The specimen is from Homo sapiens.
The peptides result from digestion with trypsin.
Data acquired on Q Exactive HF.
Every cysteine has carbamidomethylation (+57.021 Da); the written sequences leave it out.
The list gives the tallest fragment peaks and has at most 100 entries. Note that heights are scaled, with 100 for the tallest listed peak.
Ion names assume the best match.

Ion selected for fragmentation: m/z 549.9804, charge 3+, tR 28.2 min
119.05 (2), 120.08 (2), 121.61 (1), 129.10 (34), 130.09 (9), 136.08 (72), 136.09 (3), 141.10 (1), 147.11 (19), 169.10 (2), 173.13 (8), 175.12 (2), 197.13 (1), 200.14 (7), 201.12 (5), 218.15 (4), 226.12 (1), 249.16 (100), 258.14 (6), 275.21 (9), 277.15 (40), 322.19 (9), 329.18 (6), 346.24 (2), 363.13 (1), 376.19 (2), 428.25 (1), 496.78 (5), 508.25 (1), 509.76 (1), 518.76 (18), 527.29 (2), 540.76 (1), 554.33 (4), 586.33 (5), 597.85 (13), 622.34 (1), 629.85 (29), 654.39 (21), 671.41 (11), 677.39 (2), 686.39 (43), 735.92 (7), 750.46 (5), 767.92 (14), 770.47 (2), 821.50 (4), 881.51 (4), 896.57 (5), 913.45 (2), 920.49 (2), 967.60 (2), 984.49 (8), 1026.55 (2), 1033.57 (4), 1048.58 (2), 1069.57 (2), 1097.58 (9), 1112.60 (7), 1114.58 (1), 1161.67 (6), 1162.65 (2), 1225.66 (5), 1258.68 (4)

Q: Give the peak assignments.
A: 249.16 (a2), 136.08 (imm Y), 686.39 (y13(2+)), 277.15 (b2), 129.10 (y1-H2O), 629.85 (y12(2+)), 654.39 (y13-CH4SO(2+)), 147.11 (y1), 767.92 (y14(2+)), 597.85 (y12-CH4SO(2+)), 130.09 (y1-NH3), 275.21 (y2), 173.13 (IS-CO internal), 735.92 (y14-CH4SO(2+)), 200.14 (AK internal), 258.14 (ISG internal), 896.57 (y8), 586.33 (y11(2+)), 201.12 (IS internal), 1258.68 (y12), 554.33 (y11-CH4SO(2+)), 346.24 (y3), 967.60 (y9), 677.39 (y13-H2O(2+)), 169.10 (AP internal), 141.10 (AP-CO internal), 363.13 (SGM[Oxidation]A internal)

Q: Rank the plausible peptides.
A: IYISGM[Oxidation]APRPSLAKK
Chance of being right: 99%

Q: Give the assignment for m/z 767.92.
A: mz=767.92; ion=y14(2+); description=the last 14 residues (YISGMAPRPSLAKK), charge 2+

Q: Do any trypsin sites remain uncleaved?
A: The peptide has 1, after K14.